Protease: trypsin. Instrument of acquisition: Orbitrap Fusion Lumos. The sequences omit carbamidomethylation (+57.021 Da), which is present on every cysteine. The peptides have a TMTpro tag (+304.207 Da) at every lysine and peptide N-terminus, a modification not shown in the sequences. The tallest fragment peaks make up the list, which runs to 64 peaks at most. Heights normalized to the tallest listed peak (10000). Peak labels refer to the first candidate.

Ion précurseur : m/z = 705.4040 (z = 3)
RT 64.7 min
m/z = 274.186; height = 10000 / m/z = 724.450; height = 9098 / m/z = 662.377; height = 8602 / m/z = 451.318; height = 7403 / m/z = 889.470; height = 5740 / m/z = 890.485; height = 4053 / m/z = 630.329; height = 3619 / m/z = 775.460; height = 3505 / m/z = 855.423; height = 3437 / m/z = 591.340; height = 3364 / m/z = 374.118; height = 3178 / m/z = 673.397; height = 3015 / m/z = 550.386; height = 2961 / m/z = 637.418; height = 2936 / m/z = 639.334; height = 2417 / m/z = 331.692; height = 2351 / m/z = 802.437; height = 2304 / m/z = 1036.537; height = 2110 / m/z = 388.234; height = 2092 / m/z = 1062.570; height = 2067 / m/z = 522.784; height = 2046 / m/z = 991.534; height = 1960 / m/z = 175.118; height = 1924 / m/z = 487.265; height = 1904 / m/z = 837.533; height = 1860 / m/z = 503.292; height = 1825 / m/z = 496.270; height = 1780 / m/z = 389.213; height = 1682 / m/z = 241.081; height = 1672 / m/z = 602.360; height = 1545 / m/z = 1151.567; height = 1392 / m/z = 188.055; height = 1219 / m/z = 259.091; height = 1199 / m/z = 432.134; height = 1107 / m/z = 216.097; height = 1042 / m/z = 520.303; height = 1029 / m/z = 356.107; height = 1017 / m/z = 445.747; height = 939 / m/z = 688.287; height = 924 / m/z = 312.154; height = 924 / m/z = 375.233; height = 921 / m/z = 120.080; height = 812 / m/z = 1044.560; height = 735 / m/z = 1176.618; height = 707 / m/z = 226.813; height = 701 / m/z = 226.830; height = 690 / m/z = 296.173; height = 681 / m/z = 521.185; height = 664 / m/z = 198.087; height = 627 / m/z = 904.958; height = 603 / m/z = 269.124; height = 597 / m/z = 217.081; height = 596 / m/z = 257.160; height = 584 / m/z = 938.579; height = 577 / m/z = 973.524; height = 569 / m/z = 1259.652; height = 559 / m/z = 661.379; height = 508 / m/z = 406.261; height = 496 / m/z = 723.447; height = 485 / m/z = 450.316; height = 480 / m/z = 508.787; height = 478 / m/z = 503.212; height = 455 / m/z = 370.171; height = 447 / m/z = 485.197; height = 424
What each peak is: y1+ at 451.318; y2+ at 550.386; y3+ at 637.418; y4+ at 724.450; y5+ at 837.533; y6+ at 938.579; b1+ at 406.261; b2+ at 520.303; b3+ at 591.340; b4+ at 662.377; b5+ at 775.460; b6+ at 890.485; b7+ at 991.534; b8+ at 1062.570; b9+ at 1176.618; b7-H2O+ at 973.524; b8-H2O+ at 1044.560; b10-H2O+ at 1259.652; internal NT-H2O at 198.087; internal NT at 216.097; internal DT at 217.081
Likeliest peptide: TNAALDTANTISSVK (99%)
Theoretical neutral mass: 2113.1876 Da | Precursor error: +1.2 ppm | Bonds covered: 14 of 14 | Measured neutral mass: 2113.190 Da